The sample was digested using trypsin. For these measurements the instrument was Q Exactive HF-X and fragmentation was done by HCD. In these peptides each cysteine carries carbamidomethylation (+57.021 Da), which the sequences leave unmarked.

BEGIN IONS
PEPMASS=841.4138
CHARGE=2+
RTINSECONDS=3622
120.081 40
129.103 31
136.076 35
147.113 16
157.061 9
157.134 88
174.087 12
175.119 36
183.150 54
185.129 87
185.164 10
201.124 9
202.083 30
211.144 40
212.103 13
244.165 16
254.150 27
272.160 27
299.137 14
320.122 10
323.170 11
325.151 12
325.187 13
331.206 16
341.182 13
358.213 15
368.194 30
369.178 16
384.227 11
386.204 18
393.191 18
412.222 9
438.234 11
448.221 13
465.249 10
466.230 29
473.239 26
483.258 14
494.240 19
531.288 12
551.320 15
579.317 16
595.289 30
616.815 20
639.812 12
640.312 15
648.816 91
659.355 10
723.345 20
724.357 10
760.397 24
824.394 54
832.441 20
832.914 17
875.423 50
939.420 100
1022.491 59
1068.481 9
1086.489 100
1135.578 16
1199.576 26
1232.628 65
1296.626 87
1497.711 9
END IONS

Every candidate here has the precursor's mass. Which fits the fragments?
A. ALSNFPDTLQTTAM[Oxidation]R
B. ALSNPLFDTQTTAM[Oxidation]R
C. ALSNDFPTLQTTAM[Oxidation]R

Chosen: B (ALSNPLFDTQTTAM[Oxidation]R).

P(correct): 99%
Peak assignments: 175.119 y1; 393.191 y3; 494.240 y4; 595.289 y5; 723.345 y6; 824.394 y7; 939.420 y8; 1086.489 y9; 1199.576 y10; 1296.626 y11; 648.816 y11^2; 1497.711 y13; 185.129 b2; 272.160 b3; 386.204 b4; 483.258 b5; 531.288 y5-CH4SO; 760.397 y7-CH4SO; 875.423 y8-CH4SO; 1022.491 y9-CH4SO; 1068.481 y9-H2O; 1135.578 y10-CH4SO; 1232.628 y11-CH4SO; 616.815 y11-CH4SO^2; 639.812 y11-H2O^2; 254.150 b3-H2O; 368.194 b4-H2O; 369.178 b4-NH3; 465.249 b5-H2O; 466.230 b5-NH3; 579.317 b6-NH3; 157.134 a2; 244.165 a3; 174.087 int(SN-CO); 183.150 int(PL-CO); 201.124 int(LS); 202.083 int(SN); 211.144 int(PL); 212.103 int(NP); 299.137 int(SNP); 325.187 int(NPL); 358.213 int(PLF); 412.222 int(LSNP); 473.239 int(PLFD); 120.081 immonium F; 640.312 y11-H2O^2 M+1